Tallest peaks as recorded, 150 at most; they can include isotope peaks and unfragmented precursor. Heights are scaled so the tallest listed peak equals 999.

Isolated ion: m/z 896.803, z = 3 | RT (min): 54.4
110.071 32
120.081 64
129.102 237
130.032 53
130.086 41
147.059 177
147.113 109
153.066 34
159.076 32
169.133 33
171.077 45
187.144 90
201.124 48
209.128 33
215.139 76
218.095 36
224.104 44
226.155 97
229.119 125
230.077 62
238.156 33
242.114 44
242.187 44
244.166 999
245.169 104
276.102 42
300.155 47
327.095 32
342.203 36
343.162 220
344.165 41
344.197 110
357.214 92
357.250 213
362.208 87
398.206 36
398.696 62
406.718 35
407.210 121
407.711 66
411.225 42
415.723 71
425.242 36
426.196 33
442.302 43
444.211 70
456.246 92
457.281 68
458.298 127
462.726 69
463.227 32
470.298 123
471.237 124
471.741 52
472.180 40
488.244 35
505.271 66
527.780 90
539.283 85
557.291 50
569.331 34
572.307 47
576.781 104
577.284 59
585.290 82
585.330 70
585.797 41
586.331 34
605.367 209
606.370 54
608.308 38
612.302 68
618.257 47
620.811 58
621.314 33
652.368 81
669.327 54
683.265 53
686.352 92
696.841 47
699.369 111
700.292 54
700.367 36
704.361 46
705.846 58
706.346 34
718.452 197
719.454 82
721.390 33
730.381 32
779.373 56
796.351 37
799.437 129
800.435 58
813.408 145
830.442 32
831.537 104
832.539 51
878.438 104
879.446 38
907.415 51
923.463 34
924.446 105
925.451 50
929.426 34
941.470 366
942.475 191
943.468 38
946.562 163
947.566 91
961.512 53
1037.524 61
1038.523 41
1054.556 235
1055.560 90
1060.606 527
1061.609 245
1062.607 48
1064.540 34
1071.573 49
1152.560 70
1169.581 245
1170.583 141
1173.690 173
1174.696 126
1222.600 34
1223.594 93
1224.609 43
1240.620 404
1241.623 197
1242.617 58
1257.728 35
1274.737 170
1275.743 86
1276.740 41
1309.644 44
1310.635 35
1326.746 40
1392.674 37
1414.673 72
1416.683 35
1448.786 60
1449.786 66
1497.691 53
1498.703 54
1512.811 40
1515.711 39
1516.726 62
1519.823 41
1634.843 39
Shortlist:
#1 KLDLDNNQLDAC[Propionamide]TINDILFTIPK: 90%
Molecular formula: C118H194N30O39S | Calculated monoisotopic mass: 2687.3840 Da | Intensity explained: 78% | Bond coverage: 21 of 22
Labelled peaks: 120.081 (imm. F) | 129.102 (y1-H2O+) | 130.086 (y1-NH3+) | 147.113 (y1+) | 187.144 (internal TI-CO) | 201.124 (internal LD-CO) | 215.139 (internal TI) | 226.155 (y2-H2O+) | 229.119 (internal LD) | 230.077 (internal DN) | 242.187 (b2+) | 244.166 (y2+) | 245.169 (y2+ isotope) | 276.102 (internal C[Propionamide]T) | 300.155 (internal LDA) | 342.203 (internal LDL) | 343.162 (internal LDN) | 344.165 (internal LDN isotope) | 344.197 (internal LFT-H2O) | 357.214 (b3+) | 357.250 (y3+) | 362.208 (internal LFT) | 398.206 (b7-H2O++) | 398.696 (b7-NH3++) | 407.210 (b7++) | 407.711 (b7++ isotope) | 442.302 (a4+) | 444.211 (internal TIND) | 456.246 (internal INDI) | 458.298 (y4+) | 462.726 (b8-NH3++) | 463.227 (b8-NH3++ isotope) | 470.298 (b4+) | 471.237 (b8++) | 471.741 (b8++ isotope) | 472.180 (internal DNNQ) | 527.780 (b9++) | 576.781 (b10-NH3++) | 577.284 (b10-NH3++ isotope) | 585.290 (b10++) | 585.330 (b5+) | 585.797 (b10++ isotope) | 586.331 (b5+ isotope) | 605.367 (y5+) | 606.370 (y5+ isotope) | 612.302 (b11-NH3++) | 620.811 (b11++) | 621.314 (b11++ isotope) | 699.369 (b6+) | 700.367 (b6+ isotope) | 718.452 (y6+) | 719.454 (y6+ isotope) | 813.408 (b7+) | 831.537 (y7+) | 832.539 (y7+ isotope) | 923.463 (b8-H2O+) | 924.446 (b8-NH3+) | 925.451 (b8-NH3+ isotope) | 941.470 (b8+) | 942.475 (b8+ isotope) | 946.562 (y8+) | 947.566 (y8+ isotope) | 1037.524 (b9-NH3+) | 1038.523 (b9-NH3+ isotope) | 1054.556 (b9+) | 1055.560 (b9+ isotope) | 1060.606 (y9+) | 1061.609 (y9+ isotope) | 1062.607 (y9+ 2nd isotope) | 1152.560 (b10-NH3+) | 1169.581 (b10+) | 1170.583 (b10+ isotope) | 1173.690 (y10+) | 1174.696 (y10+ isotope) | 1222.600 (b11-H2O+) | 1223.594 (b11-NH3+) | 1240.620 (b11+) | 1241.623 (b11+ isotope) | 1242.617 (b11+ 2nd isotope) | 1274.737 (y11+) | 1275.743 (y11+ isotope) | 1276.740 (y11+ 2nd isotope) | 1414.673 (b12+) | 1448.786 (y12+) | 1449.786 (y12+ isotope) | 1497.691 (b13-H2O+) | 1498.703 (b13-H2O+ isotope) | 1515.711 (b13+) | 1516.726 (b13+ isotope) | 1519.823 (y13+) | 1634.843 (y14+)

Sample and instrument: Taxonomy: Prevotella intermedia ATCC 25611 = DSM 20706. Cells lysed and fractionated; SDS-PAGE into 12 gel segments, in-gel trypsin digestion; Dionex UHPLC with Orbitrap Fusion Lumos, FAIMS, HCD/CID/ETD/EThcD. Conditions of this sample: strain: ATCC 25611. The peptides come from proteins digested with trypsin. Data were collected on Orbitrap Fusion Lumos.